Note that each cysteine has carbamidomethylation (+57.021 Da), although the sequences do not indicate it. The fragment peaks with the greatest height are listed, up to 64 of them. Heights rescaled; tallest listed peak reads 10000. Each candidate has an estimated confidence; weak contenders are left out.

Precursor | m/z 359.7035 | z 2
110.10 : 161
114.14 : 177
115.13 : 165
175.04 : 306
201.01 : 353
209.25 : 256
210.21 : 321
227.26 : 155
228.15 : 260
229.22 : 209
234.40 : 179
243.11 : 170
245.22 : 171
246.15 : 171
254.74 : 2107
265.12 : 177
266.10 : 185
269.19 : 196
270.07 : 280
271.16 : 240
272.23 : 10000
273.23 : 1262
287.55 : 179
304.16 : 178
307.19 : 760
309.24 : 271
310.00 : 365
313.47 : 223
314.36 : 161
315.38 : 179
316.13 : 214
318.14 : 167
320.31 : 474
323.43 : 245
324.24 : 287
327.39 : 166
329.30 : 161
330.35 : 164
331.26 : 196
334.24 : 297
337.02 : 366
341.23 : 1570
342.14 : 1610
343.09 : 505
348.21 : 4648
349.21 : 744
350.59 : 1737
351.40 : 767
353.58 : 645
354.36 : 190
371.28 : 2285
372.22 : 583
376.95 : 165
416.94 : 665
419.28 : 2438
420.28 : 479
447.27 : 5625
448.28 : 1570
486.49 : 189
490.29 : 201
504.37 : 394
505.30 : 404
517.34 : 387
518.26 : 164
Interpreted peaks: 175.04 is y1, 272.23 is y2, 350.59 is precursor-H2O(2+), 419.28 is a5, 447.27 is b5, 448.28 is b5+i
Possible peptides:
1) KGGFGPR (prob. 35%)

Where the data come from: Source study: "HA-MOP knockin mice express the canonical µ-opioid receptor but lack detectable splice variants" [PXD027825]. Biological source: Mus musculus. Brain lysate HA immunoprecipitation, reduction/alkylation, SDS-PAGE, in-gel trypsin digestion of HA-MOP band; nanoLC (Ultimate 3000) on LTQ Orbitrap Velos with decision-tree CID/ETD, 3-4 technical replicate injections. Sample details: material: brain HA immunoprecipitate, HA-MOP gel band; genotype: HA-MOP knock-in (HA-tagged Oprm1); treatment: etonitazene; dose: 30 µg/kg i.p; time: 30 min; extract: anti-HA immunoprecipitation, in-gel tryptic digest. The protein sample was treated with trypsin for digestion. Instrument used: LTQ Orbitrap Velos. Fragmentation used: CID. Fragment tolerance: 0.5 m/z.